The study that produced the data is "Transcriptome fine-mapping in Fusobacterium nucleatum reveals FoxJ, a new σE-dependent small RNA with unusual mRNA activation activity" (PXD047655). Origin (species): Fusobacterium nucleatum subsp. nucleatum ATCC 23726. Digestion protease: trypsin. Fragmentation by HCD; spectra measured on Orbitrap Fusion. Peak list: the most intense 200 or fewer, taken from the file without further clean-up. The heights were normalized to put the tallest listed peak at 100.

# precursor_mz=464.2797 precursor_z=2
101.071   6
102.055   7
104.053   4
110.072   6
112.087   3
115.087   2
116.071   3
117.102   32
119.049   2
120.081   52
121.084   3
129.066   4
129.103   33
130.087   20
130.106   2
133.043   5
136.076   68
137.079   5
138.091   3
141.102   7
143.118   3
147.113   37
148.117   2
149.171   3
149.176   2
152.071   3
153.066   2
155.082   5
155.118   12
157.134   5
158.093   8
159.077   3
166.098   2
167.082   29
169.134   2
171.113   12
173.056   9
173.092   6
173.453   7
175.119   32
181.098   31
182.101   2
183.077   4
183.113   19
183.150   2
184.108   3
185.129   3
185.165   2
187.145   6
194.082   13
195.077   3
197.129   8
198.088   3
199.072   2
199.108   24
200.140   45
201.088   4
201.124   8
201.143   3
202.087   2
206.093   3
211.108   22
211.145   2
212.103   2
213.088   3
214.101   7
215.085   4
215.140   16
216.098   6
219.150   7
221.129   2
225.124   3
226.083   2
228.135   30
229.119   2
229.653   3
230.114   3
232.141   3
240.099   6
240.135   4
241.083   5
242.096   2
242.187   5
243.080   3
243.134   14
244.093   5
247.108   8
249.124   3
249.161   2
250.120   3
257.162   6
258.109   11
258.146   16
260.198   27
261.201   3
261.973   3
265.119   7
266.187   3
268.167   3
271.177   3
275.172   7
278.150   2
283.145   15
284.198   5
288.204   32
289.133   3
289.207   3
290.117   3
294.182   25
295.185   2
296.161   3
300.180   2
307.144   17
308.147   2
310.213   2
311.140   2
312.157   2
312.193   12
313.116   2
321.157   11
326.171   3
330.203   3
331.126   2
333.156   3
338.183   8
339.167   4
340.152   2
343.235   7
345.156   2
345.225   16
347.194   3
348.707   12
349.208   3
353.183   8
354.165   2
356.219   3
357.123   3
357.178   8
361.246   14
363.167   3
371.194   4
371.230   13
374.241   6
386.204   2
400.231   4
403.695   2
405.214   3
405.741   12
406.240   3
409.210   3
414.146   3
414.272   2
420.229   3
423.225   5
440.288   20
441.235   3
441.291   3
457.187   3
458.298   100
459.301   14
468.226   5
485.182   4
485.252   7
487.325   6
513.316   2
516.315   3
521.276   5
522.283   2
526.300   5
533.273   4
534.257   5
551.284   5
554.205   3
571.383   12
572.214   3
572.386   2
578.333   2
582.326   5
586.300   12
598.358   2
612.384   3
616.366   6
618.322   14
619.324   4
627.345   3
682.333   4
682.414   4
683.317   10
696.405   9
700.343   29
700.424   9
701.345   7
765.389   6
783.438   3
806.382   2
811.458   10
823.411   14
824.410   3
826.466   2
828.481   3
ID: VQEIPTIK, near certain
Molecular formula: C42H74N10O13; Theoretical neutral mass: 926.5437 Da; Precursor mass error: +1.3 ppm; Matched intensity: 33%; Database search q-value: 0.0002; Protein match: DNA ligase (ligA, D5RFL1); Position in protein: 674-681; Stretches of unproven order: none
Annotation: y1 +K = 147.113, y2 +I = 260.198, y3 +T = 361.246, y4 +P = 458.298, y4^2 = 229.653, y5 +I = 571.383, y6 +E = 700.424, y7 +Q = 828.481, b2 +VQ = 228.135, b3 +E = 357.178, y1-18 = 129.103, y1-17 = 130.087, y2-18 = 242.187, y3-18 = 343.235, y4-18 = 440.288, y6-18 = 682.414, y7-17 = 811.458, y7-18^2 = 405.741, b2-17 = 211.108, b3-18 = 339.167, b3-17 = 340.152, a2 = 200.140, int(IPT-18) = 294.182, int(IPT) = 312.193, int(QEI-18) = 353.183, int(QEI) = 371.194, int(EIPT) = 441.235, Q immonium = 101.071, E immonium = 102.055, y1-18+i = 130.106, y1+i = 148.117, a2+i = 201.143, y2+i = 261.201, int(IPT-18)+i = 295.185, y7-18^2+i = 406.240, y4-18+i = 441.291, y4+i = 459.301, y5+i = 572.386